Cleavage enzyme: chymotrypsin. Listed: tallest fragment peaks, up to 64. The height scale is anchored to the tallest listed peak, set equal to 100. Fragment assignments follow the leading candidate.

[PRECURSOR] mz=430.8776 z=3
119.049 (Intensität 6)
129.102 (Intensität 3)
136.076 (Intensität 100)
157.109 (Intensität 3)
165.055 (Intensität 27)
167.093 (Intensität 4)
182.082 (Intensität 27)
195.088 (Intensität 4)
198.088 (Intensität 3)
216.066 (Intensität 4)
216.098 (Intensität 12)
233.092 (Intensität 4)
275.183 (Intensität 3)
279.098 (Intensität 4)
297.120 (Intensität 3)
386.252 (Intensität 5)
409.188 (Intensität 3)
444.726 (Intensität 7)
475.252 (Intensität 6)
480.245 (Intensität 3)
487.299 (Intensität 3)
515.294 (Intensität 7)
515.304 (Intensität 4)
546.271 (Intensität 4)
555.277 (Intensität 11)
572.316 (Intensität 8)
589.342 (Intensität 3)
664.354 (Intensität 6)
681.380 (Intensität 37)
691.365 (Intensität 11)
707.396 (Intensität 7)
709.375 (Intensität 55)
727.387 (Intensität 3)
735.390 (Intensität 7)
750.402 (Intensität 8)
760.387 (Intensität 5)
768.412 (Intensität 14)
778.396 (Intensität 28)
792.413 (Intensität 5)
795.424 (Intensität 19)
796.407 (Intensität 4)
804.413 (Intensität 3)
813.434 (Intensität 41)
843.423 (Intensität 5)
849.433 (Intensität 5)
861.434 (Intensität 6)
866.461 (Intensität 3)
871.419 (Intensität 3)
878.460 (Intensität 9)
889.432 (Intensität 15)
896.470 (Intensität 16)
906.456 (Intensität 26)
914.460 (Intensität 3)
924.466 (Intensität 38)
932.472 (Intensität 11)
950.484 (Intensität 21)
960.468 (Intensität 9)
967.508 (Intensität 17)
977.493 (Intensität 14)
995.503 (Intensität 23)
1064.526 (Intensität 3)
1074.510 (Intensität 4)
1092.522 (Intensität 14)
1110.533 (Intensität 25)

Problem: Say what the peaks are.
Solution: 136.076 -> imm. Y, 167.093 -> internal GH-CO, 182.082 -> y1, 195.088 -> internal GH, 198.088 -> internal SQ-H2O, 216.098 -> internal SQ, 279.098 -> y2-NH3, 386.252 -> b3, 487.299 -> a4, 515.294 -> b4, 546.271 -> b10-H2O 2+, 555.277 -> b10 2+, 572.316 -> b5, 681.380 -> a6, 691.365 -> b6-H2O, 709.375 -> b6, 768.412 -> a7, 778.396 -> b7-H2O, 796.407 -> b7, 896.470 -> a8, 906.456 -> b8-H2O, 924.466 -> b8, 967.508 -> a9, 977.493 -> b9-H2O, 995.503 -> b9, 1092.522 -> b10-NH3

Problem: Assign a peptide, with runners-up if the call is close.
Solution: RTKEGHSQANY
Certainty: 99%

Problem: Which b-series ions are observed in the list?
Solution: b3, b4, b5, b6, b7, b8, b9 and b10.

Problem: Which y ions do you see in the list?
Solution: y1.